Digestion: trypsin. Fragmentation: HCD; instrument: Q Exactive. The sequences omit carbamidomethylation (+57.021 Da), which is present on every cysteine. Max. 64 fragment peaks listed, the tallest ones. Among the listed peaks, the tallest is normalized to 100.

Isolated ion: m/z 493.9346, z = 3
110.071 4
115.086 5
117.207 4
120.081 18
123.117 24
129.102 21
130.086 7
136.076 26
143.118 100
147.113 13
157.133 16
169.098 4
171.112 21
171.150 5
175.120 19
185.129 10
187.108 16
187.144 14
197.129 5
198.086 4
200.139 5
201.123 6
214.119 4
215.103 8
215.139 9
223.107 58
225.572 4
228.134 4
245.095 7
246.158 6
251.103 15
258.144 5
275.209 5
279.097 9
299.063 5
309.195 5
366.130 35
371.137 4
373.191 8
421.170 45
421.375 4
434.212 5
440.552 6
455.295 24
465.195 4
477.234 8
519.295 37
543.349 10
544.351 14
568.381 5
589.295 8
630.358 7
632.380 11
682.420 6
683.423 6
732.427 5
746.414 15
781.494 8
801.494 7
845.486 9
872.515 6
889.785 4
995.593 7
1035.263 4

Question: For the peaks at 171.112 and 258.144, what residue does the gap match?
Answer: Gap 87.032: serine (S), residue mass 87.032.

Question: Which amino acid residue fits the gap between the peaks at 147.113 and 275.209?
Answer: A difference of 128.096 is observed; it matches lysine (K), residue mass 128.095.

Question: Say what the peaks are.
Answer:
147.11	y1 +K
275.21	y2 +K
519.30	y4 +PM(+15.99)
632.38	y5 +L
746.41	y6 +N
845.49	y7 +V
171.11	b2 +GL
258.14	b3 +S
129.10	y1-H2O
130.09	y1-NH3
455.30	y4-CH4SO
568.38	y5-CH4SO
682.42	y6-CH4SO
781.49	y7-CH4SO
995.59	y9-CH4SO
143.12	a2
366.13	SYD internal
373.19	PM(+15.99)K internal
465.20	SYDV internal
477.23	YDVV internal
136.08	Y immonium

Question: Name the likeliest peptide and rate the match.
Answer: GLSYDVVNLPM(+15.99)KK
Confidence: 99%

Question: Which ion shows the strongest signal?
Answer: The annotation at m/z 143.118 is a2, which stands for the first 2 residues (GL), charge 1+, minus CO.